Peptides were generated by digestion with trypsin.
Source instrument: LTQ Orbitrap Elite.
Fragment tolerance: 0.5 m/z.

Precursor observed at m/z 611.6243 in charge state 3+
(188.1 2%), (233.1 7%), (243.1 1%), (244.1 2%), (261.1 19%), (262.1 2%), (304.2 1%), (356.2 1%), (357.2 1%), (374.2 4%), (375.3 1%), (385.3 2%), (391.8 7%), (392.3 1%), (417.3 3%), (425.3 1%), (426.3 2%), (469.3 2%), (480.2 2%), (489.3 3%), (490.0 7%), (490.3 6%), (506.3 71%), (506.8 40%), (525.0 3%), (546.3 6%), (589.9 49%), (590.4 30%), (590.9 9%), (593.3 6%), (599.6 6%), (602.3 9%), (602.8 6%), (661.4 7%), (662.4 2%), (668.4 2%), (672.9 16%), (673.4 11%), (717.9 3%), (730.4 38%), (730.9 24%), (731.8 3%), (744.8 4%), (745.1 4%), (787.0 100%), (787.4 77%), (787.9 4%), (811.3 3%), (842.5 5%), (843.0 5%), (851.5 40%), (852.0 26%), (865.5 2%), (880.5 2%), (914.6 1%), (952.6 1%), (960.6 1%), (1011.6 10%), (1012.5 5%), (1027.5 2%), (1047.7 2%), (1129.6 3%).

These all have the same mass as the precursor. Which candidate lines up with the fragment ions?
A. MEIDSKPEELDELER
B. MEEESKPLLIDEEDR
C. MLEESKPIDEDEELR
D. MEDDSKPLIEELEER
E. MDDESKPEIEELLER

Final answer: A, MEIDSKPEELDELER. How many b and y ions match? 12 for A, 3 for B, 8 for C, 5 for D and 3 for E.

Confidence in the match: confident, 99%
Assigned peaks: 233.1 is a(2), 261.1 is b(2), 374.2 is b(3), 375.3 is b(3) iso1, 417.3 is y(3), 489.3 is b(4), 546.3 is y(4), 661.4 is y(5), 662.4 is y(5) iso1, 672.9 is y(11)++, 730.4 is y(12)++, 787.0 is y(13)++, 842.5 is y(14)-H2O++, 851.5 is y(14)++, 1129.6 is y(9)